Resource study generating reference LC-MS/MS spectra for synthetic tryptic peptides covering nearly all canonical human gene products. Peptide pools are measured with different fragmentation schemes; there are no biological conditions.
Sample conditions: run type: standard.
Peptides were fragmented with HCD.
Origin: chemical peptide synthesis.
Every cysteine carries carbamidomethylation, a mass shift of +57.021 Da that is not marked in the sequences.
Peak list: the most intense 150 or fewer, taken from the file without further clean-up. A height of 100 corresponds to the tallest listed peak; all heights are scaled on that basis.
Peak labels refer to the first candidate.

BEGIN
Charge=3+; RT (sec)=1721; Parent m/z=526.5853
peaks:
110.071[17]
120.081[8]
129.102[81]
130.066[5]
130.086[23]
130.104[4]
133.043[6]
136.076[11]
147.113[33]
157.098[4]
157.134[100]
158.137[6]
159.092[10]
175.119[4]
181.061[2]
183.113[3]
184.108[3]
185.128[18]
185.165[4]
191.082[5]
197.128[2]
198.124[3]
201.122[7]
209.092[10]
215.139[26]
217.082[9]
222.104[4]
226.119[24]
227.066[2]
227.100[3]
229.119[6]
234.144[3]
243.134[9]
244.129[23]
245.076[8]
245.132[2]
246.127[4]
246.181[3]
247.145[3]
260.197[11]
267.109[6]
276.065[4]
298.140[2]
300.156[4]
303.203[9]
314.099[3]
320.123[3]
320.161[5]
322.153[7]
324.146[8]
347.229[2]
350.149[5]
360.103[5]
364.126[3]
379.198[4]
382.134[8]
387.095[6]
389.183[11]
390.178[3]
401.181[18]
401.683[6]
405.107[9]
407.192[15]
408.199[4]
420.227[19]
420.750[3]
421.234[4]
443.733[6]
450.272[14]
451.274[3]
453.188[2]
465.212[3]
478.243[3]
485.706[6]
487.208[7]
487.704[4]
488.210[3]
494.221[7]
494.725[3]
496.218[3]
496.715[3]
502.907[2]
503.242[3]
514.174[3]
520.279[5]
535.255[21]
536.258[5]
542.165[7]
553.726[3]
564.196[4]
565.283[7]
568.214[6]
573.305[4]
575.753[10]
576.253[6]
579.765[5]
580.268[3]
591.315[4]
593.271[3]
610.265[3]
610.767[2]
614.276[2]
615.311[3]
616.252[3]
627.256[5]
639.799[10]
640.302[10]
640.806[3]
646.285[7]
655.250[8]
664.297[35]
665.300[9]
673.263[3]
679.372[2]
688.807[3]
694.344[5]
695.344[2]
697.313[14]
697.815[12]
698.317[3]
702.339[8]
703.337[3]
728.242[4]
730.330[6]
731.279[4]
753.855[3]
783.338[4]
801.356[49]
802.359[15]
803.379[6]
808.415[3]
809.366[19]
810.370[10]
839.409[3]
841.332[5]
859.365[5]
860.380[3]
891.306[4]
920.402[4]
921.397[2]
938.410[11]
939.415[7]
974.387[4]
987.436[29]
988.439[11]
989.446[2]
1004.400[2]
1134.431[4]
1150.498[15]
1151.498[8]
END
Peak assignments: 110.071 is Imm-H, 129.102 is y1-H2O, 130.086 is y1-NH3, 130.104 is y1-H2O 13C, 133.043 is Imm-C(cam), 136.076 is Imm-Y, 147.113 is y1, 157.134 is a2, 158.137 is a2 13C, 159.092 is Imm-W, 185.128 is b2, 201.122 is int. LD-CO, 217.082 is int. ED-CO, 227.066 is int. ED-H2O, 229.119 is int. LD, 244.129 is int. DK, 245.076 is int. ED, 245.132 is int. DK 13C, 260.197 is y2, 267.109 is int. HE, 276.065 is int. DC, 300.156 is b3, 322.153 is int. YW-CO, 324.146 is int. WH, 350.149 is int. YW, 364.126 is int. HED-H2O, 382.134 is int. HED, 387.095 is int. EDC-H2O, 401.181 is y6++, 401.683 is y6++ 13C, 405.107 is int. EDC, 407.192 is int. DKY, 408.199 is int. DKY 13C, 420.227 is y3, 421.234 is y3 13C, 453.188 is int. WHE, 465.212 is y10+++, 478.243 is int. KYW, 485.706 is y7-NH3++, 487.208 is int. YWH, 488.210 is int. YWH 13C, 494.221 is y7++, 494.725 is y7++ 13C, 502.907 is y11+++, 503.242 is y11+++ 13C, 520.279 is int. LDKY, 535.255 is y4, 536.258 is y4 13C, 542.165 is int. HEDC, 568.214 is int. WHED, 573.305 is b5-H2O, 575.753 is y8++, 576.253 is y8++ 13C, 579.765 is b9++, 580.268 is b9++ 13C, 591.315 is b5, 593.271 is int. DKYW, 616.252 is int. YWHE, 639.799 is y9++, 640.302 is y9++ 13C, 640.806 is y9++ 13C2, 646.285 is y5-H2O, 664.297 is y5, 665.300 is y5 13C, 688.807 is y10-NH3++, 697.313 is y10++, 697.815 is y10++ 13C, 698.317 is y10++ 13C2, 753.855 is y11++, 783.338 is y6-H2O, 801.356 is y6, 802.359 is y6 13C, 987.436 is y7, 988.439 is y7 13C, 989.446 is y7 13C2, 1150.498 is y8, 1151.498 is y8 13C
Match: ALDKYWHEDCLK
Chance of being right: 99%
Theoretical neutral mass: 1576.7344 Da; Error: -0.2 ppm; Share of listed intensity explained: 69%; Neutral mass: 1576.734 Da; Order not fixed by the main ion series: none